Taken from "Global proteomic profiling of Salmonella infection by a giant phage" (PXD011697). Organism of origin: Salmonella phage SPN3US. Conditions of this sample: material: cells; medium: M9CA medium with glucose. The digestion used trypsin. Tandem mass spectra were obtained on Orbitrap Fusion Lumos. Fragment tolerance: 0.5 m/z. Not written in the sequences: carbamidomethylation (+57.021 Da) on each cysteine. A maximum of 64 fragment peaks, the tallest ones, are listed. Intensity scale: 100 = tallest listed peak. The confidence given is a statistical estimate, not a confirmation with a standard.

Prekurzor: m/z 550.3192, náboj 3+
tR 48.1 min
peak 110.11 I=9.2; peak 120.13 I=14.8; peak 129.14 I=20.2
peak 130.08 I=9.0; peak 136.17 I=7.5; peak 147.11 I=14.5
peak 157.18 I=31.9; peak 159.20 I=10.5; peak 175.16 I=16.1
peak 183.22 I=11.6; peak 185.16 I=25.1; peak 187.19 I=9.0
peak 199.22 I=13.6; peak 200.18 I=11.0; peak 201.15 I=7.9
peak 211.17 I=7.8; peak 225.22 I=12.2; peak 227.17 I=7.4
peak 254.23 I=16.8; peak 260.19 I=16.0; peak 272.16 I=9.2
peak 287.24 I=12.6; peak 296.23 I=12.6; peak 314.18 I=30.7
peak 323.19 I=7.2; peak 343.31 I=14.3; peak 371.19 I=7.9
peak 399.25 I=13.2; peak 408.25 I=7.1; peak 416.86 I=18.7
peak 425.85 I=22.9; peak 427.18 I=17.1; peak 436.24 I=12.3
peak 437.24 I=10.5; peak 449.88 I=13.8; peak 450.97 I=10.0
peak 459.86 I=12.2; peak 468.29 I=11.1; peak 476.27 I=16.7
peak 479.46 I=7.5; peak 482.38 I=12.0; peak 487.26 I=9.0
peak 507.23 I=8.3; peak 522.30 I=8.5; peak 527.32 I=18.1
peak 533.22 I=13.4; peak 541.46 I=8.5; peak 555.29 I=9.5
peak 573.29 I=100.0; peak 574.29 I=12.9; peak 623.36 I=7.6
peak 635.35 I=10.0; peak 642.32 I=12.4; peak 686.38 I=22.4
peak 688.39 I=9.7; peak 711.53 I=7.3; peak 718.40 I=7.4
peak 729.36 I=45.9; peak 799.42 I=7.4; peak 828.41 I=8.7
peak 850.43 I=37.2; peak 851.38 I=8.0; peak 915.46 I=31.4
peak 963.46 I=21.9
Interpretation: KGHIAGATNLLPSEIK [almost certain]
Formula: C73H125N21O22
Calculated mass: 1647.9308 Da
Bond coverage: 10 of 15
Neutral mass: 1647.936 Da
Order not fixed by the main ion series: K1-H3, G6-A7, T8-N9, S13-E14
What each peak is: [(147.11, "y1"), (260.19, "y2"), (476.27, "y4"), (573.29, "y5"), (287.24, "y5++"), (686.38, "y6"), (799.42, "y7"), (323.19, "b3"), (436.24, "b4"), (507.23, "b5"), (254.23, "b5++"), (635.35, "b7"), (850.43, "b9"), (425.85, "b9++"), (963.46, "b10"), (482.38, "b10++"), (371.19, "y3-H2O"), (555.29, "y5-H2O"), (718.40, "b8-H2O"), (416.86, "b9-H2O++"), (408.25, "a4"), (110.11, "imm(H)"), (574.29, "y5 isotope"), (851.38, "b9 isotope")]